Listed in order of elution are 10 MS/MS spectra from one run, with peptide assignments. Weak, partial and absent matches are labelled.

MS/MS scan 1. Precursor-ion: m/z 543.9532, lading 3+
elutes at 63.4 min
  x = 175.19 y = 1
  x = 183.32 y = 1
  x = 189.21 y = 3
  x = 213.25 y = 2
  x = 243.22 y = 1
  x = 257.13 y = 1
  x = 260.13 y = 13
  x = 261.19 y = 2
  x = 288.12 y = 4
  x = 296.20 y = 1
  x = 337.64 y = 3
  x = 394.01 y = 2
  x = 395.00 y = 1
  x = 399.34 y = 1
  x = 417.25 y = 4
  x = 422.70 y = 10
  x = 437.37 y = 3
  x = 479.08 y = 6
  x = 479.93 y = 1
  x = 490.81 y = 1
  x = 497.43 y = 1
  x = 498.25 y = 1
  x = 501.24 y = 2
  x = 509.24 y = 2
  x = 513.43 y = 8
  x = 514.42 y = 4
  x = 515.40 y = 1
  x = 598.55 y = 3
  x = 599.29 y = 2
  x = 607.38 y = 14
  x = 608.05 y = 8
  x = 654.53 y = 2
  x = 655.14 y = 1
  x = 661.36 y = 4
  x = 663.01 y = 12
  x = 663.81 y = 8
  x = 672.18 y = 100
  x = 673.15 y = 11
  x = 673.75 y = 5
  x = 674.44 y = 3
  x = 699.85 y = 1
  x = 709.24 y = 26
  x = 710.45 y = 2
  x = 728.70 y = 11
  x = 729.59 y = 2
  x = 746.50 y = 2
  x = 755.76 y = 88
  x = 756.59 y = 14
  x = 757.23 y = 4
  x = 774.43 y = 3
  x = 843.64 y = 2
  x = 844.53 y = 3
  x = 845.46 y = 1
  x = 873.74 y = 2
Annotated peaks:
mz,ion
513.43,y4
843.64,y7 +GLC(+57.02)
479.08,y8^2 +L
607.38,y10^2 +EQ
672.18,y11^2 +E
288.12,b2 +C(+71.04)L
417.25,b3 +E
674.44,b5 +EQ
844.53,b7 +LG
663.01,y11-H2O^2
260.13,a2
422.70,b7^2 or y7^2
728.70,y12^2 or b12^2
514.42,y4 M+1
845.46,b7 M+1
Candidates, best first:
1. C(+71.04)LEEQLGLC(+57.02)PLKR	75%

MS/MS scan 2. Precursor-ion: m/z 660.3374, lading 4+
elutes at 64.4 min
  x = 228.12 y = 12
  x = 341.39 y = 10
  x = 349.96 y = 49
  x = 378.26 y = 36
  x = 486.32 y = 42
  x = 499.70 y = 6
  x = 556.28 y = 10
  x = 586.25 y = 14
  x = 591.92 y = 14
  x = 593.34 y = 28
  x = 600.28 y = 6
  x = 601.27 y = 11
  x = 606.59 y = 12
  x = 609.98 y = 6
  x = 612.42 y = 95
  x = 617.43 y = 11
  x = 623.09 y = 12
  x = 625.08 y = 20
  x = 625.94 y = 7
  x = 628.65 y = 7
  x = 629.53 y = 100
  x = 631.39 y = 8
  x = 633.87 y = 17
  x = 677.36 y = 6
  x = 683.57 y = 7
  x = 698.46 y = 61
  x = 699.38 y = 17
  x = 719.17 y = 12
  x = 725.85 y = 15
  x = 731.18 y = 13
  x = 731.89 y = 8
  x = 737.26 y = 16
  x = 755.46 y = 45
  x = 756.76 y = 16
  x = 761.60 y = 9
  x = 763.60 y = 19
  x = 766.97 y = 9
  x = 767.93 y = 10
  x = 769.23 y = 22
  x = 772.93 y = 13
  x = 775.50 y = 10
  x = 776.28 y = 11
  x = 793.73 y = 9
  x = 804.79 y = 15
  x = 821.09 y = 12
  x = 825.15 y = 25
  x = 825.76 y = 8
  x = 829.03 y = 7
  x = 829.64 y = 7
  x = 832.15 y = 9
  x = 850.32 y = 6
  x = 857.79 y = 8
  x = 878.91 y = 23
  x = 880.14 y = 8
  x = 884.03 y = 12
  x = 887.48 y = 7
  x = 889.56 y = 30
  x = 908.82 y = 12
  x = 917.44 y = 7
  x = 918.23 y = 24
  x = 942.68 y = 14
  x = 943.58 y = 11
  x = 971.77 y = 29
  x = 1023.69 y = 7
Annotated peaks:
mz,ion
486.32,y4
601.27,y5 +D
698.46,y6 +P
349.96,y6^2
755.46,y7 +G
378.26,y7^2
591.92,y11^2
766.97,y20^3
804.79,y21^3 +I
228.12,b2 +NL
341.39,b3 +I
617.43,b5 +YI
821.09,b14^2
878.91,b15^2 +D
942.68,b16^2 +Q
793.73,b21^3
600.28,b5-NH3
699.38,y6 M+1
Candidates, best first:
1. NLIYITC(+57.02)HLKVTP(+15.99)ADQGPDPQNK	35%
2. NLIYITC(+57.02)H(+15.99)LKVTPADQGPDPQNK	30%
The doubt is over which residue is modified.

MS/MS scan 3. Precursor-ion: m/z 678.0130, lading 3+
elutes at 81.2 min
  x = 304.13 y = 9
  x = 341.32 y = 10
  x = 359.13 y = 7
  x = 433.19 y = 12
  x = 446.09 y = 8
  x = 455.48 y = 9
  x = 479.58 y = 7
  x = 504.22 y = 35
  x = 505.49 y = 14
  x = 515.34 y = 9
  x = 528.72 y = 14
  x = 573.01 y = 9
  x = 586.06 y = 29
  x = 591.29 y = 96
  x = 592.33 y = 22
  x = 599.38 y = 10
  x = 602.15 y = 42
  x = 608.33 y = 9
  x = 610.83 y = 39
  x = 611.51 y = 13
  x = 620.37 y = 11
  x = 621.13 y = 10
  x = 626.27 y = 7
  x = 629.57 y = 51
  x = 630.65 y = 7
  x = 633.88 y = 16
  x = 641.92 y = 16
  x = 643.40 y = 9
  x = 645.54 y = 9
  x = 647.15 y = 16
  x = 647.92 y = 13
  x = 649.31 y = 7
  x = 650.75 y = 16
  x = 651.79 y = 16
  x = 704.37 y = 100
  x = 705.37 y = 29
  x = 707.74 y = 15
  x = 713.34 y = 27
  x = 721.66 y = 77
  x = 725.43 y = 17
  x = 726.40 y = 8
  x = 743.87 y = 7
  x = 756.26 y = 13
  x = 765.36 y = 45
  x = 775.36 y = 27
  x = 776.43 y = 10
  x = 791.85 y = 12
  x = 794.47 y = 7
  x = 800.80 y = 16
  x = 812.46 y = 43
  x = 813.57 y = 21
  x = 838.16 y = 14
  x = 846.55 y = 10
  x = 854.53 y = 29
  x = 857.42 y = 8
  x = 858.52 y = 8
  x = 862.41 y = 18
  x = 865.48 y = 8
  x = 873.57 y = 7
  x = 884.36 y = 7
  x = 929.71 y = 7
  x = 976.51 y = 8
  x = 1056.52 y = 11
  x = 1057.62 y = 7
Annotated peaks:
mz,ion
304.13,y2 +ER
433.19,y3 +E
504.22,y4 +A
591.29,y5 +S
704.37,y6 +L
775.36,y7 +A
862.41,y8 +S
976.51,y9 +N
610.83,y11^2 +PF
846.55,y15^2
341.32,b3 +AIR
725.43,b6 +PTW
812.46,b7 +S
455.48,b8^2 +P
1056.52,b9 +F
528.72,b9^2
586.06,b10^2 +N
629.57,b11^2 +S
721.66,b13^2 +AL
765.36,b14^2 +S
929.71,b17^2 +AEE
794.47,b7-H2O
620.37,b11-H2O^2
592.33,y5 M+1
705.37,y6 M+1
726.40,b6 M+1
776.43,y7 M+1
813.57,b7 M+1
1057.62,b9 M+1
Candidates, best first:
1. AIRPTWSPFNSALSAEER	99%
Peptide ends: one end was not made by the enzyme

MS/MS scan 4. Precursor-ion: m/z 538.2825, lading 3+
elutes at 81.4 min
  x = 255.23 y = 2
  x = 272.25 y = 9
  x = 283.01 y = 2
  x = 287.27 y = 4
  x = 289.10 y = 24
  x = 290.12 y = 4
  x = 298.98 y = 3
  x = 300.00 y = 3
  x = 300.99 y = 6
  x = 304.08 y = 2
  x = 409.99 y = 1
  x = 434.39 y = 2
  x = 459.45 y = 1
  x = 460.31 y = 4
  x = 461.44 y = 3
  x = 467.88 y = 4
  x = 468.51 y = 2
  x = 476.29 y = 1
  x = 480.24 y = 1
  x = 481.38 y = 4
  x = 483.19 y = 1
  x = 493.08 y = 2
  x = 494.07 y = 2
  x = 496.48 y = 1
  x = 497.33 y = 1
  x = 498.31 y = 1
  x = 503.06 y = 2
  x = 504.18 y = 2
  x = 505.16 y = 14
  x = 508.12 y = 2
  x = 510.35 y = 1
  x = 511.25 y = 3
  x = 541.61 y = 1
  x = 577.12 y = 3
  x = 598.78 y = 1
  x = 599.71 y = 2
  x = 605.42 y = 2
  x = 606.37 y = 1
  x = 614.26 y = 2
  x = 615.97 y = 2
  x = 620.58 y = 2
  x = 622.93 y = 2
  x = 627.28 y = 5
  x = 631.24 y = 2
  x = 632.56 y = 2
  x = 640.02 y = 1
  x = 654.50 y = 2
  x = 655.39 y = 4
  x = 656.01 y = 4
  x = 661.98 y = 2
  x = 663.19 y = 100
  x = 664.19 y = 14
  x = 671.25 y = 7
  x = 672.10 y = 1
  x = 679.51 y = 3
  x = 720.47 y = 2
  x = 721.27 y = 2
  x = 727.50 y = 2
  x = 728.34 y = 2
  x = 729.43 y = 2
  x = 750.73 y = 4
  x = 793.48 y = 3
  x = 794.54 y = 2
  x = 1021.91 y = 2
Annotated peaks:
mz,ion
289.10,y2 +NR
679.51,y6
655.39,y11^2
631.24,b5
467.88,b7^2 +FR
577.12,b9^2 +FA
605.42,b10^2 +G
663.19,b11^2 +D
272.25,y2-NH3
287.27,b2-NH3
Candidates, best first:
1. FRIDVFRFAGDNR	90%

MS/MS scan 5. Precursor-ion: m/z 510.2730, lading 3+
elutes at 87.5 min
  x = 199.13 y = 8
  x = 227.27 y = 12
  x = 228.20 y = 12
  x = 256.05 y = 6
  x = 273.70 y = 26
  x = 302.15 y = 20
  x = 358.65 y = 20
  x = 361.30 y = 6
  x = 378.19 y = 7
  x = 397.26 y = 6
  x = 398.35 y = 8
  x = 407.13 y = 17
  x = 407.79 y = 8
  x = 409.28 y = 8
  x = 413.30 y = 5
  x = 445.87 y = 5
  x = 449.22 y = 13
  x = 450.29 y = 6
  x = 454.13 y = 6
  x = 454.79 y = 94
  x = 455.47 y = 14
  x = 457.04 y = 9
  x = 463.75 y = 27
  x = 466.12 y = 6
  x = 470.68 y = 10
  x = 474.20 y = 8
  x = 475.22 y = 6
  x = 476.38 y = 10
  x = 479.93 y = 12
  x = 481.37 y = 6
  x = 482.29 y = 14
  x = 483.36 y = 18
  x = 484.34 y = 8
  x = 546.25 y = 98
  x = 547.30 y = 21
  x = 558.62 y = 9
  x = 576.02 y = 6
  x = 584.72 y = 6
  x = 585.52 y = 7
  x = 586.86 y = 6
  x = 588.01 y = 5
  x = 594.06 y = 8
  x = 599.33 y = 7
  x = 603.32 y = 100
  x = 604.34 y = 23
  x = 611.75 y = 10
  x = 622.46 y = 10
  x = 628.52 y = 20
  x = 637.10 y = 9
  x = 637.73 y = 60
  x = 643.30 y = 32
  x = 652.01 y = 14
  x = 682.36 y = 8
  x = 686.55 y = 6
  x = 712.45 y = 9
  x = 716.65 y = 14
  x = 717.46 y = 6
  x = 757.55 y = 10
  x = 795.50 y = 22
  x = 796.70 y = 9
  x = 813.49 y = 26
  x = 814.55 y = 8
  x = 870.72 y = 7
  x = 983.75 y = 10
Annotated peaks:
mz,ion
378.19,y3 +AC(+57.02)K
449.22,y4 +A
546.25,y5 +P
273.70,y5^2
603.32,y6 +G
358.65,y7^2 +L
409.28,y8^2 +T
652.01,y13^2
227.27,b2 +LI
413.30,b4 +N(+0.98)A
599.33,b6 +AD
712.45,b7 +L
813.49,b8 +T
407.13,b8^2
463.75,b9^2 +L
983.75,b10 +G
611.75,b13^2 +PAA
361.30,y3-NH3
795.50,b8-H2O
398.35,b8-H2O^2
454.79,b9-H2O^2
483.36,b10-H2O^2
199.13,a2
547.30,y5 M+1
604.34,y6 M+1
796.70,b8-H2O M+1
814.55,b8 M+1
Candidates, best first:
1. LIN(+0.98)AADLTLGPAAC(+57.02)K	95%

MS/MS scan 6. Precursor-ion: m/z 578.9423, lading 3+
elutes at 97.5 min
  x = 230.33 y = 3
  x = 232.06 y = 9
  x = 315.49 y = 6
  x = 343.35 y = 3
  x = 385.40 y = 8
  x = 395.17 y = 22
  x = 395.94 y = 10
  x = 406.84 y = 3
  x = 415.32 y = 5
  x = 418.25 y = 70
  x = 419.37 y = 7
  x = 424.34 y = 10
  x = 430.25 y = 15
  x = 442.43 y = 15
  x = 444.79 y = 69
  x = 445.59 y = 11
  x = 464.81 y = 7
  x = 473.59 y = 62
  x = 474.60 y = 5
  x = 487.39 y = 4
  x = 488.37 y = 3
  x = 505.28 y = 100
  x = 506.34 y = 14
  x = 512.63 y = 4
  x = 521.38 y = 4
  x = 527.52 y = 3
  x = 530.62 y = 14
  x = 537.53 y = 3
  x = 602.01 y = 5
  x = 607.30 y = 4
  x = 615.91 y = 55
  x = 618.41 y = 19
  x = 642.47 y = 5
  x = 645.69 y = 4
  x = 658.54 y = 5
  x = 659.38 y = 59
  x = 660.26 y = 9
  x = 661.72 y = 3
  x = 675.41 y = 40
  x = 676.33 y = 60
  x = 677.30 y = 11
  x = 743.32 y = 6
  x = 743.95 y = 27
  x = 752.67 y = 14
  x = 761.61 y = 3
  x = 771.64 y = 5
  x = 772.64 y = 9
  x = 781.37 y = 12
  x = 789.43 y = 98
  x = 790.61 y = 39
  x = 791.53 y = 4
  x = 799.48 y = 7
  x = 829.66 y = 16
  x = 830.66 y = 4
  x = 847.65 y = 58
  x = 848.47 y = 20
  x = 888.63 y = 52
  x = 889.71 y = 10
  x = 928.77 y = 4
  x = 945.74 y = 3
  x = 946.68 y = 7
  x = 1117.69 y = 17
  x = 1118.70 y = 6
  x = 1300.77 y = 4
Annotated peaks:
mz,ion
232.06,y2 +GR
418.25,y3 +W
505.28,y4 +S
618.41,y5 +L
675.41,y6 +G
847.65,y8 +GD
424.34,y8^2
946.68,y9 +V
676.33,b6
789.43,b7 +L
888.63,b8 +V
444.79,b8^2
473.59,b9^2 +G
1117.69,b11 +DG
659.38,b13^2 +LS
752.67,b14^2 +W
487.39,y4-H2O
415.32,y8-H2O^2
530.62,y10^2 or b10^2
419.37,y3 M+1
677.30,b6 M+1
848.47,y8 M+1
889.71,b8 M+1
1118.70,b11 M+1
Candidates, best first:
1. C(+71.04)SDEAVLVGDGLSWGR	65%

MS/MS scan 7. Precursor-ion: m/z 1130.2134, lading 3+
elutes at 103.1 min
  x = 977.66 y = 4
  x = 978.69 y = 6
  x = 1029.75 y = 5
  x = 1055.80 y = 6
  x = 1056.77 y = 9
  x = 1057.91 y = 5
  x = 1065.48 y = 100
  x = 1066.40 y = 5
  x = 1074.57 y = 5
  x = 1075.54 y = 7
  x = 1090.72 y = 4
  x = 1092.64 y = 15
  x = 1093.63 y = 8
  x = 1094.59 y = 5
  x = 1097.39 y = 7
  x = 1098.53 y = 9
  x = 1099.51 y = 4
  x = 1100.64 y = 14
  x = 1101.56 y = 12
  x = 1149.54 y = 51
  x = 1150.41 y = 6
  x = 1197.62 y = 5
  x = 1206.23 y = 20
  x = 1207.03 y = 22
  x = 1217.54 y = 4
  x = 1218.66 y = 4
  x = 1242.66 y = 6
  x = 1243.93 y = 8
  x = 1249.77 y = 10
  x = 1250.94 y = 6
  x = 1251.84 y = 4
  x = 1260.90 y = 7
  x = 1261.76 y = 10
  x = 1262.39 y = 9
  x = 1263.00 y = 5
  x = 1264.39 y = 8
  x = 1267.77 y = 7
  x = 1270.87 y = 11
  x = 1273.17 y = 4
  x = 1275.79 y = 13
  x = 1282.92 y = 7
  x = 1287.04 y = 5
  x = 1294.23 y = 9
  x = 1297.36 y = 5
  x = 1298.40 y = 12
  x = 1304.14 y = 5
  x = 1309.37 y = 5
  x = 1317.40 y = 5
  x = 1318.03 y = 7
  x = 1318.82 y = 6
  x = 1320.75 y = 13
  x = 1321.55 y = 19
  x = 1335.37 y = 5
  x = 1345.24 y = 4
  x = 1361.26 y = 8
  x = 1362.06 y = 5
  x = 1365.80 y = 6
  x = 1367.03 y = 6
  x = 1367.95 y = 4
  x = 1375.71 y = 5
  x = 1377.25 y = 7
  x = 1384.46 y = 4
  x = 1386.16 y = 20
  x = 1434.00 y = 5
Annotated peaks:
mz,ion
1090.72,y10
1065.48,y19^2
1149.54,y21^2 +PA
1206.23,y22^2 +N
1320.75,y24^2 +TQ
1092.64,b9
1207.03,b21^2
1100.64,y20^2 or b19^2
1093.63,b9 M+1
Candidates, best first:
1. EVDYLETQNPAPPC(+71.04)VEVDEVLMEKQAATAK	35%

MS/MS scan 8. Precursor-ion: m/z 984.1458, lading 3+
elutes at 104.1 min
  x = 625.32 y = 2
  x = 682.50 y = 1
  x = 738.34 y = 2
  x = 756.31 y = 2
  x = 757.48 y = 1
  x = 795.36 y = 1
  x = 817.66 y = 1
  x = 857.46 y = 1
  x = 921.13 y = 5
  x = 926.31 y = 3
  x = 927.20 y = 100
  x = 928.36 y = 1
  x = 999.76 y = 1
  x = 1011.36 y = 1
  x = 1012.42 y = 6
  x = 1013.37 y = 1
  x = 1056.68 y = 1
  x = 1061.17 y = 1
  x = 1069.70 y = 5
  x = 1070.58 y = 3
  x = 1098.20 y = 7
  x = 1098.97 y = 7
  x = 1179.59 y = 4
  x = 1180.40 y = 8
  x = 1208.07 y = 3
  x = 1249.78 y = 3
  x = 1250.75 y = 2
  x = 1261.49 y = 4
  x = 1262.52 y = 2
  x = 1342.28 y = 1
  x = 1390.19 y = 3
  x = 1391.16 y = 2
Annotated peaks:
mz,ion
1249.78,y11
926.31,y16^2
1069.70,y19^2 +N(+0.98)TA
1098.20,y20^2 +G
1179.59,y21^2 +Y
1261.49,y22^2 +Y
927.20,y24^3 +PC(+57.02)
1250.75,y11 M+1
Candidates, best first:
1. ATPC(+57.02)YYGN(+0.98)TATVQC(+57.02)LPEGHFVLVVPR	70%
2. ATPC(+57.02)YYGNTATVQ(+0.98)C(+57.02)LPEGHFVLVVPR	15%
The doubt is over which residue is modified.

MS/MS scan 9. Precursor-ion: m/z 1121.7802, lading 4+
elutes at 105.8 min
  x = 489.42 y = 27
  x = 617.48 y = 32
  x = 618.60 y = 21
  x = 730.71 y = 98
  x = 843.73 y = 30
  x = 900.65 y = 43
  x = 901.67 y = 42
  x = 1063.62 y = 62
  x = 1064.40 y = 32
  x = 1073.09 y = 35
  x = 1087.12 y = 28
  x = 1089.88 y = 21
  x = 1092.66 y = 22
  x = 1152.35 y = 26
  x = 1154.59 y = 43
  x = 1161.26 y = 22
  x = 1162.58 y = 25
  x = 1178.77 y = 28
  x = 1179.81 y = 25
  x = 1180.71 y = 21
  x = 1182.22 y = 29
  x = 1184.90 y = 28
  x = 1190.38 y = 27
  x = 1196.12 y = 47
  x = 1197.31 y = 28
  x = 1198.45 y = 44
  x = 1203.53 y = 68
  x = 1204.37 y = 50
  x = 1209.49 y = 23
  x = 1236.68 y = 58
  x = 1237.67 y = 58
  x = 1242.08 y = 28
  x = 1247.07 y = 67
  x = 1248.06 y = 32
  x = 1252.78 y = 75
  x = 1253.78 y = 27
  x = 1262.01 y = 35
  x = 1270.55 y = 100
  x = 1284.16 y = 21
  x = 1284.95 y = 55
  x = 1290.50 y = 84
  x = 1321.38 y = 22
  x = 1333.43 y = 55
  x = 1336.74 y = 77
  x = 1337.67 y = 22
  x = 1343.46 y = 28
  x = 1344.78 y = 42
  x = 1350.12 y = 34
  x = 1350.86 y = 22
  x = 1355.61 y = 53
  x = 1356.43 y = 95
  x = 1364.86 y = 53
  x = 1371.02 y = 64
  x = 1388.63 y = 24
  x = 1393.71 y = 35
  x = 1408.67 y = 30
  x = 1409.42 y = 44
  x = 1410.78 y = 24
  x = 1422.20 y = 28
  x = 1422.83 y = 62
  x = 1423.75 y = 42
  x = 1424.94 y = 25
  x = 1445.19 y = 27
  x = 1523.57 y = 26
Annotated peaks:
mz,ion
489.42,y4
617.48,y5 +Q
730.71,y6 +L
843.73,y7 +I
900.65,y8 +G
1063.62,y9 +Y
1178.77,y10 +D
1270.55,y23^2
1203.53,y32^3
1236.68,y33^3 +V
1336.74,y35^3 +NW
1355.61,y36^3 +G
1422.20,y38^3 +SL
1408.67,b38^3
1162.58,y21^2 or b11-NH3
1179.81,y10 M+1
Candidates, best first:
1. GYSLGNWVC(+57.02)AAK(+14.02)FESNFNTQATNRNTDGSTDYGILQINSR	50%
2. GYSLGNWVC(+57.02)AAKFE(+14.02)SNFNTQATNRNTDGSTDYGILQINSR	25%
The doubt is over which residue is modified.

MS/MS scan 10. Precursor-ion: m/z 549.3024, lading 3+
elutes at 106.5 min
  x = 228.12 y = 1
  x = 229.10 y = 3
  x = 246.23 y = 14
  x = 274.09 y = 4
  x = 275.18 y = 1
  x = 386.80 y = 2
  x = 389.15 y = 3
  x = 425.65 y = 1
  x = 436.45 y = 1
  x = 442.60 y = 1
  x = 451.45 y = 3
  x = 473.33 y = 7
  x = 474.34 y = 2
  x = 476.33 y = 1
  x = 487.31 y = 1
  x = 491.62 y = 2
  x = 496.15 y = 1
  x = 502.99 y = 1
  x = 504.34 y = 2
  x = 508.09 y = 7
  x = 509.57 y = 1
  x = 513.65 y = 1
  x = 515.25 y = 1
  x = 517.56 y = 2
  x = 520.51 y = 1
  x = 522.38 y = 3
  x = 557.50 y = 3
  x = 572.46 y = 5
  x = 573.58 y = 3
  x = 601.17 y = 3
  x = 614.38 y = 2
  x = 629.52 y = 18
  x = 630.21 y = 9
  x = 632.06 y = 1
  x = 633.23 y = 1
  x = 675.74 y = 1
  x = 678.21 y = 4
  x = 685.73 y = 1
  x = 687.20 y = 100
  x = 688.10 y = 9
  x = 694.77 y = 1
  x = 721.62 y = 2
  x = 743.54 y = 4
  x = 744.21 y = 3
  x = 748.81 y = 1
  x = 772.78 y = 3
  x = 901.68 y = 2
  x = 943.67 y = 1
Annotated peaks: -
Candidates, best first: unknown

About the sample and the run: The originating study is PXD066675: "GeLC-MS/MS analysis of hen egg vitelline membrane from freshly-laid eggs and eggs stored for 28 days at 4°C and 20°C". Species: Gallus gallus. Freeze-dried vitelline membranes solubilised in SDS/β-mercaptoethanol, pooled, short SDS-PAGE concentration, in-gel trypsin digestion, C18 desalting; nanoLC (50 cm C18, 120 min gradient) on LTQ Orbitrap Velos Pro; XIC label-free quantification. Recorded for this sample: strain: Lohmann Tradition laying hens; material: egg vitelline membrane; time: 0 days (freshly laid); treatment: none (freshly laid). The digest was prepared with trypsin. The mass spectrometer used for acquisition was LTQ Orbitrap Velos. MS2 resolution: low (0.5 m/z tolerance).